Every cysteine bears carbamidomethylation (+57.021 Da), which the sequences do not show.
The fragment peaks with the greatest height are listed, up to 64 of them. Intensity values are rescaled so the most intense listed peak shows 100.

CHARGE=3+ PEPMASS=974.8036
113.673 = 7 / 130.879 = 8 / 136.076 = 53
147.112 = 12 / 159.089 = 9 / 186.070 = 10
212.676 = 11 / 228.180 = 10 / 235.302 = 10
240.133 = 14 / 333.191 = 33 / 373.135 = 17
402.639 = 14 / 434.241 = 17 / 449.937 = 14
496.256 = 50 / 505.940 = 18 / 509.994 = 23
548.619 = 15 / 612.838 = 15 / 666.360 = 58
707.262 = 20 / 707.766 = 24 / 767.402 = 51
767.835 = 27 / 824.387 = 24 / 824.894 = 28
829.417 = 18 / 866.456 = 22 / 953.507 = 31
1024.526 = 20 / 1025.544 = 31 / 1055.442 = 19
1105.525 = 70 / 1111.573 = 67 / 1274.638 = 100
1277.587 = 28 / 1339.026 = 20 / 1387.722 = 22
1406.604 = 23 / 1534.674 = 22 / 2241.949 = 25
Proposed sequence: APAPPPPAEGGYGDEQIYSASVTGLYWK as its M+1 isotope - 90%
Mods: none | Formula: C135H193N31O42 | Share of listed intensity explained: 61% | Source protein: Tigger transposable element-derived protein 5 (TIGD5, Q53EQ6) | Location: 220-247 | Residues the ladder does not order: A1-A3, P6-Y12, G13-D14, S19-A20, S21-V22, G24-L25
Assigned peaks:
113.673 = 7 [none] / 130.879 = 8 [none] / 136.076 = 53 [imm(Y)]
147.112 = 12 [y1] / 159.089 = 9 [imm(W)] / 186.070 = 10 [none]
212.676 = 11 [none] / 228.180 = 10 [none] / 235.302 = 10 [none]
240.133 = 14 [b3] / 333.191 = 33 [y2] / 373.135 = 17 [internal DEQ]
402.639 = 14 [none] / 434.241 = 17 [b5] / 449.937 = 14 [none]
496.256 = 50 [y3] / 505.940 = 18 [none] / 509.994 = 23 [none]
548.619 = 15 [none] / 612.838 = 15 [none] / 666.360 = 58 [y5]
707.262 = 20 [none] / 707.766 = 24 [none] / 767.402 = 51 [y6]
767.835 = 27 [none] / 824.387 = 24 [none] / 824.894 = 28 [none]
829.417 = 18 [none] / 866.456 = 22 [none] / 953.507 = 31 [y8]
1024.526 = 20 [none] / 1025.544 = 31 [none] / 1055.442 = 19 [none]
1105.525 = 70 [b12] / 1111.573 = 67 [y10] / 1274.638 = 100 [y11]
1277.587 = 28 [b14] / 1339.026 = 20 [none] / 1387.722 = 22 [y12]
1406.604 = 23 [b15] / 1534.674 = 22 [b16] / 2241.949 = 25 [none]

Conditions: Species sampled: Homo sapiens. The proteins were cleaved with trypsin. Fragmentation by HCD.